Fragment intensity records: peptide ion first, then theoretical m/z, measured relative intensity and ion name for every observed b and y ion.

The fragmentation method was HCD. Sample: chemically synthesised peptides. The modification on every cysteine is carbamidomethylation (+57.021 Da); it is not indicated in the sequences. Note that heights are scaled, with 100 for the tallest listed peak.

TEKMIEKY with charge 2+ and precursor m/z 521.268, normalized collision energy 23
182.081 100 y1
231.098 58 b2
310.176 38 y2
359.193 15 b3
406.223 73 y6²⁺
430.731 98 b7²⁺
439.219 33 y3
470.744 16 y7²⁺
490.233 31 b4
552.303 15 y4
603.317 32 b5
683.343 58 y5
732.360 91 b6
811.438 94 y6
860.455 50 b7

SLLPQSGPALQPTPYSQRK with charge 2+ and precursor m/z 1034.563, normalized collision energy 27
201.123 41 b2
314.207 15 b3
518.305 8 y4
626.351 8 b6
721.891 10 y13²⁺
765.407 8 y14²⁺
778.421 38 y6
780.425 22 b8
877.963 100 y16²⁺
964.546 11 b10
976.521 97 y8
1092.605 11 b11
1104.580 34 y9
1217.664 18 y10
1385.754 9 y12
1442.775 18 y13
1529.807 12 y14

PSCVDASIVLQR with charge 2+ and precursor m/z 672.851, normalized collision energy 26
175.119 7 y1
185.092 18 b2
303.178 11 y2
345.123 34 b3
416.262 22 y3
444.191 24 b4
515.330 27 y4
559.218 23 b5
580.808 18 y10²⁺
624.324 7 y11²⁺
628.414 16 y5
630.255 9 b6
715.446 42 y6
717.287 5 b7
786.483 41 y7
830.371 6 b8
901.510 100 y8
929.440 7 b9
1000.579 48 y9
1160.609 34 y10
1247.641 25 y11

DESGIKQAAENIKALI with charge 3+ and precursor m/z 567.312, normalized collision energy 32
132.102 57 y1
245.077 100 b2
245.186 15 y2
279.205 1 y5²⁺
316.223 2 y3
332.109 11 b3
336.226 1 y6²⁺
379.688 7 b7²⁺
389.130 12 b4
400.747 1 y7²⁺
415.206 8 b8²⁺
444.318 35 y4
450.725 3 b9²⁺
502.214 11 b5
515.246 1 b10²⁺
557.402 10 y5
572.267 3 b11²⁺
599.861 10 y11²⁺
628.810 2 b12²⁺
630.309 3 b6
671.445 14 y6
684.914 5 y13²⁺
692.857 1 b13²⁺
758.368 11 b7
784.918 6 b15²⁺
800.488 9 y7
829.405 14 b8
871.525 3 y8
900.442 8 b9
942.562 3 y9
1029.485 3 b10
1070.620 2 y10
1143.528 2 b11

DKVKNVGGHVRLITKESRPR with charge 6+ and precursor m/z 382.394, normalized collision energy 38
136.589 4 y2²⁺
175.119 79 y1
244.129 19 b2
258.152 100 y6³⁺
258.156 100 y4²⁺
272.172 49 y2
322.677 29 y5²⁺
343.198 17 b3
386.725 25 y6²⁺
419.258 6 y10³⁺
437.249 26 y7²⁺
452.281 31 y11³⁺
493.791 13 y8²⁺
497.967 14 y12³⁺
515.305 13 y4
516.974 15 y13³⁺
535.981 33 y14³⁺
550.333 20 y9²⁺
569.004 5 y15³⁺
585.336 8 b5
644.347 12 y5
772.442 6 y6
873.490 10 y7

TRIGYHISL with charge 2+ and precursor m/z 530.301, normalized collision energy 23
110.071 1 immonium H
132.102 2 y1
219.134 13 y2
258.156 2 b2
332.218 7 y3
364.696 70 b6²⁺
371.240 1 b3
421.238 100 b7²⁺
464.754 70 b8²⁺
469.277 6 y4
591.325 6 b5
728.384 46 b6
802.446 4 y7
841.468 14 b7

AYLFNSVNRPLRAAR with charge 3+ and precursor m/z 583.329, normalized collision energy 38
175.119 61 y1
235.108 100 b2
246.156 4 y2
317.193 10 y3
342.219 6 y6²⁺
348.192 16 b3
420.270 4 y7²⁺
526.825 4 y9²⁺
570.341 16 y10²⁺
627.363 48 y11²⁺
700.897 74 y12²⁺
757.439 50 y13²⁺
838.971 4 y14²⁺

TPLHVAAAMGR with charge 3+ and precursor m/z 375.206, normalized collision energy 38
175.119 100 y1
199.108 4 b2
232.140 32 y2
274.663 2 b5²⁺
363.181 44 y3
406.713 5 y8²⁺
434.218 44 y4
449.251 18 b4
505.255 52 y5
548.319 2 b5
576.292 81 y6
675.361 52 y7
812.420 10 y8

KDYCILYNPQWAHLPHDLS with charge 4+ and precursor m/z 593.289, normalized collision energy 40
106.050 34 y1
110.071 95 immonium H
219.134 41 y2
244.129 28 b2
284.115 3 b4²⁺
407.193 33 b3
409.711 4 y7²⁺
434.219 3 y11³⁺
471.220 35 y4
567.223 90 b4
568.273 88 y5
602.299 6 y10²⁺
650.825 27 y11²⁺
680.307 100 b5
707.847 5 y12²⁺
793.391 39 b6
818.416 15 y7
889.453 9 y8
1075.532 14 y9
1300.643 4 y11

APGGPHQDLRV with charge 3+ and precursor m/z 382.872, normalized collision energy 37
118.086 19 y1
169.097 12 b2
274.187 9 y2
384.212 21 y6²⁺
387.271 100 y3
432.738 9 y7²⁺
489.759 14 y9²⁺
502.298 22 y4
630.357 43 y5
767.416 26 y6
864.469 10 y7

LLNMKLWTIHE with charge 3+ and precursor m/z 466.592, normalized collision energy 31
148.060 8 y1
227.175 20 b2
285.119 100 y2
341.218 5 b3
398.203 15 y3
463.758 17 y7²⁺
472.259 1 b4
499.251 25 y4
529.279 14 y8²⁺
586.300 39 y9²⁺
600.354 6 b5
642.842 23 y10²⁺
685.330 41 y5
713.438 2 b6
798.414 42 y6
926.509 23 y7
1000.565 5 b8
1057.550 6 y8
1171.593 1 y9

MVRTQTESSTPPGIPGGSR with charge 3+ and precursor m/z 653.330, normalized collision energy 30
175.119 1 y1
231.116 1 b2
237.127 5 y5²⁺
308.665 1 b5²⁺
319.172 1 y3
359.189 1 b6²⁺
370.706 12 y8²⁺
376.194 2 y4
387.217 2 b3
419.233 100 y9²⁺
423.711 5 b7²⁺
467.227 2 b8²⁺
469.756 1 y10²⁺
473.247 33 y5
488.265 1 b4
586.331 2 y6
616.324 4 b5
643.352 8 y7
717.371 4 b6
740.405 46 y8
743.372 1 b14²⁺
837.458 53 y9
846.414 9 b7
864.437 1 y17²⁺
933.446 7 b8
938.505 2 y10
1020.478 6 b9
1112.569 1 y12
1121.526 28 b10
1372.653 1 b13
1485.737 1 b14

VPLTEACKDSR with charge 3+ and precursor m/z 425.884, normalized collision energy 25
175.119 1 y1
197.128 9 b2
253.140 1 y4²⁺
262.151 34 y2
310.213 1 b3
333.155 1 y5²⁺
368.674 7 y6²⁺
377.178 5 y3
411.260 1 b4
433.195 5 y7²⁺
483.719 43 y8²⁺
505.273 3 y4
507.750 2 b9²⁺
540.261 61 y9²⁺
588.788 100 y10²⁺
611.340 1 b6
665.304 3 y5
736.341 4 y6
865.383 3 y7
966.431 5 y8
1079.515 1 y9

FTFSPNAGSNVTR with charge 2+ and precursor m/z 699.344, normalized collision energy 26
175.119 28 y1
249.123 33 b2
396.192 7 b3
458.236 69 y9²⁺
483.224 21 b4
501.752 18 y10²⁺
575.286 10 y11²⁺
625.810 10 y12²⁺
633.331 35 y6
818.411 20 y8
915.464 100 y9
1002.496 36 y10
1149.565 31 y11